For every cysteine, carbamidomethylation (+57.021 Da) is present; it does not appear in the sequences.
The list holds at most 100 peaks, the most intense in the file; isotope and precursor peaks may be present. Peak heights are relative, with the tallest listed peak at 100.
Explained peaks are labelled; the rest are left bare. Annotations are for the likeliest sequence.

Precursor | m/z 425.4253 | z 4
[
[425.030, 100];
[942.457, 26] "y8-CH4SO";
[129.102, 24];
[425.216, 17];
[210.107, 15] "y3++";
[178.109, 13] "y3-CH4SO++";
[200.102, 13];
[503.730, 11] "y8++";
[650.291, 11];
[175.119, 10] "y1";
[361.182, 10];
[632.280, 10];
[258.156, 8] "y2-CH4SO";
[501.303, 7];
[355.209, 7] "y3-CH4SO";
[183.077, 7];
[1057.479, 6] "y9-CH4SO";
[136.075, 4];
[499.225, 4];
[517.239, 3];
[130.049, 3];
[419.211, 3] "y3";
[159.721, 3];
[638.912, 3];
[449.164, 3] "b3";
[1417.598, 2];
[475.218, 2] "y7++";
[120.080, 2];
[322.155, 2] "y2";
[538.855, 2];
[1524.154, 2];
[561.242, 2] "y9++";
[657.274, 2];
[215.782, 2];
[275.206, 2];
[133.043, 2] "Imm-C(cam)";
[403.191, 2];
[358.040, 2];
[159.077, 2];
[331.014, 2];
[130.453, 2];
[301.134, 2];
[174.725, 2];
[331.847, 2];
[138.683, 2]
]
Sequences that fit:
1. KCCEDGMRENPM[+15.9949]R | 99%
Calculated mass: 1697.6742 Da; Share of listed intensity explained: 31%; Backbone bonds with an ion: 7 of 12; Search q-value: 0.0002; Protein: Complement C3 (C3, P01024); Location: 692-704; Species: Homo sapiens; Order not shown by the fragments: K1-C3, M7-N10

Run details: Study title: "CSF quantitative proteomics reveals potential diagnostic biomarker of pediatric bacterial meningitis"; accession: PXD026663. Source organism: Homo sapiens. The sample: material: cerebrospinal fluid. enzyme=trypsin. Tandem mass spectra were obtained on Q Exactive. Note that fragments of known charge are reported as if singly charged.